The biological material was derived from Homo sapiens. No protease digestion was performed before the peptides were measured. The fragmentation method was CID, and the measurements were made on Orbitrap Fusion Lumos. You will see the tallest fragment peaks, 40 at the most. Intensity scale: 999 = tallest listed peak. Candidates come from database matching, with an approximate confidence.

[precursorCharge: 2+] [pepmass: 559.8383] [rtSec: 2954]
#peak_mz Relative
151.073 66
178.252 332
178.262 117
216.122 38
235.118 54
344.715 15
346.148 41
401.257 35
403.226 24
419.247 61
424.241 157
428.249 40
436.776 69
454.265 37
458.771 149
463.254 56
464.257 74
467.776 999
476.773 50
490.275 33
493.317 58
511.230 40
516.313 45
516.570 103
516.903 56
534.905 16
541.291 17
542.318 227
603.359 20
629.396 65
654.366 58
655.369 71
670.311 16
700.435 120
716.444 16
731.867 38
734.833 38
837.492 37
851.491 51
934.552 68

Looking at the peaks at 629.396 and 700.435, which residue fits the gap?
The spacing comes out at 71.039. That corresponds to alanine (A), residue mass 71.037.

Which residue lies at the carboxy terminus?
Aspartate, written D.

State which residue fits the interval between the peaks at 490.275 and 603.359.
A gap of 113.084 fits leucine or isoleucine (L/I), residue mass 113.084.

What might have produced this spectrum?
ALPHAILRLD
Reliability: secure

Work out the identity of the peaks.
467.776 [y8 2+] | 458.771 [y8-H2O 2+] | 700.435 [y6] | 436.776 [b8 2+] | 934.552 [y8] | 629.396 [y5] | 493.317 [b9 2+] | 235.118 [internal PH] | 516.313 [y4] | 837.492 [y7] | 490.275 [b5] | 403.226 [y3] | 603.359 [b6] | 716.444 [b7]

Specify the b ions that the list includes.
b5, b6, b7, b8 and b9.

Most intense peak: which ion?
Assignment for m/z 467.776: y8 2+, i.e. the last 8 residues (PHAILRLD), charge 2+.

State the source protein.
Actin, cytoplasmic 2 (ACTG1, P63261), residues 170 to 179; the same sequence is also encoded elsewhere (other genes: 2).

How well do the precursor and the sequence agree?
Calc. m/z 559.8377, error +1.1 ppm.